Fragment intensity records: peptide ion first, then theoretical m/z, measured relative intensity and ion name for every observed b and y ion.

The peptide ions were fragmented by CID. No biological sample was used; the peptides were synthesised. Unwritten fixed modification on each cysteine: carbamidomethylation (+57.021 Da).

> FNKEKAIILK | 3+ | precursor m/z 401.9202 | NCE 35
147.113 13 y1
187.144 1 y3++
260.132 14 b4++
260.197 14 y2
262.119 15 b2
279.205 3 y5++
324.179 18 b5++
343.252 8 y6++
359.698 20 b6++
373.281 40 y3
390.214 30 b3
407.773 3 y7++
416.240 8 b7++
471.821 55 y8++
472.782 29 b8++
486.365 26 y4
519.256 12 b4
528.842 100 y9++
529.324 100 b9++
557.402 35 y5
647.351 11 b5
685.497 3 y6
718.388 3 b6
814.540 6 y7
831.472 6 b7
944.556 5 b8

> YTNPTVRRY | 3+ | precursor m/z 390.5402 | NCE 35
182.081 1 y1
265.118 14 b2
297.180 1 y4++
338.182 1 y2
347.703 1 y5++
379.161 5 b3
396.230 3 y6++
416.719 1 b7++
453.251 100 y7++
476.214 1 b4
494.283 2 y3
494.770 2 b8++
503.775 50 y8++
577.262 1 b5
676.330 1 b6

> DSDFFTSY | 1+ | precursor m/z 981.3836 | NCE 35
269.113 1 y2
318.093 4 b3
370.161 2 y3
465.162 10 b4
517.229 17 y4
612.230 62 b5
664.298 7 y5
713.278 80 b6
779.325 3 y6
800.310 100 b7
866.357 1 y7

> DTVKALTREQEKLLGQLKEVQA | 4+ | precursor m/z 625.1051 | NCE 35
217.082 2 b2
218.114 3 y2
258.145 1 b5++
295.843 1 b8+++
316.150 1 b3
317.182 1 y3
344.205 1 y6++
365.211 1 b7++
381.544 1 b10+++
408.235 1 y7++
424.558 1 b11+++
443.261 3 b8++
444.245 2 b4
446.225 1 y4
467.256 1 b12+++
493.287 5 y9++
504.951 8 b13+++
507.783 3 b9++
515.282 4 b5
538.302 4 y14+++
542.646 23 b14+++
549.830 4 y10++
561.653 4 b15+++
571.812 12 b10++
574.320 31 y5
590.335 11 y15+++
604.339 14 b16+++
613.877 16 y11++
628.366 2 b6
636.333 37 b11++
642.034 31 b17+++
661.713 4 y17+++
678.398 4 y12++
685.392 43 y18+++
687.404 13 y6
700.381 26 b12++
727.746 40 b19+++
728.090 40 y19+++
729.414 7 b7
742.428 4 y13++
756.923 15 b13++
760.769 100 b20+++
761.113 100 y20+++
794.795 4 y21+++
806.949 4 y14++
813.465 15 b14++
815.462 8 y7
841.975 7 b15++
872.484 16 y8
885.515 2 b8
906.005 5 b16++
935.523 1 y16++
962.547 5 b17++
985.568 4 y9
1014.558 1 b9
1026.594 3 b18++
1027.584 2 y18++
1091.115 2 b19++
1091.631 2 y19++
1098.652 1 y10
1141.166 1 y20++
1142.616 1 b10
1271.659 1 b11
1625.922 1 b14

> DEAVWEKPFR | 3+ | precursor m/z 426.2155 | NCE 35
161.597 1 y2++
175.119 1 y1
210.124 1 y3++
245.077 13 b2
274.171 1 y4++
316.114 3 b3
322.187 1 y2
338.692 2 y5++
419.240 3 y3
429.703 1 b7++
431.732 4 y6++
478.230 1 b8++
481.266 10 y7++
516.785 100 y8++
547.335 4 y4
551.764 1 b9++
581.306 1 y9++
601.262 1 b5
676.378 1 y5
730.304 1 b6
858.399 1 b7
862.457 1 y6
961.525 1 y7

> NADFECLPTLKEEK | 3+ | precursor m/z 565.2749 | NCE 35
186.087 6 b2
203.103 1 y3++
267.150 1 y4++
276.155 4 y2
301.114 5 b3
374.216 1 y6++
405.198 1 y3
422.742 9 y7++
448.183 4 b4
479.284 4 y8++
533.293 8 y4
559.300 8 y9++
577.225 1 b5
623.821 16 y10++
645.313 1 b11++
646.377 1 y5
697.355 44 y11++
709.835 4 b12++
737.256 1 b6
747.425 4 y6
754.869 100 y12++
774.356 1 b13++
790.387 13 y13++
844.477 3 y7
850.340 1 b7
947.393 4 b8
957.562 1 y8
1048.440 1 b9
1117.592 1 y9

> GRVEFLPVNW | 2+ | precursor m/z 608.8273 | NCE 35
205.097 6 y1
214.130 1 b2
295.158 1 b5++
313.198 1 b3
319.140 20 y2
351.700 1 b6++
400.227 1 b7++
418.208 1 y3
442.241 3 b4
449.761 2 b8++
506.782 13 b9++
515.261 93 y4
580.317 3 y9++
589.309 7 b5
628.345 8 y5
702.393 100 b6
775.414 2 y6
799.446 1 b7
898.515 32 b8
904.456 1 y7
1003.525 1 y8
1012.557 22 b9

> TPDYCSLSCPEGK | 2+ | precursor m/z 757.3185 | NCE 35
314.135 19 b3
333.177 3 y3
339.150 1 y6++
395.692 1 y7++
430.230 58 y4
439.208 5 y8++
477.198 16 b4
519.223 8 y9++
590.260 42 y5
600.755 3 y10++
637.229 14 b5
658.268 6 y11++
677.292 89 y6
706.795 69 y12++
724.261 11 b6
790.376 31 y7
837.345 14 b7
877.408 80 y8
924.377 6 b8
1037.439 100 y9
1084.407 21 b9
1181.460 1 b10
1200.502 39 y10
1310.503 20 b11
1315.529 33 y11
1367.524 3 b12
1412.582 2 y12

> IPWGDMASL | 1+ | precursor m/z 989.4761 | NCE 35
290.171 1 y3
397.223 13 b3
421.212 1 y4
454.245 3 b4
536.238 1 y5
569.272 37 b5
593.260 2 y6
700.312 38 b6
771.349 87 b7
779.339 22 y7
858.381 89 b8
876.392 100 y8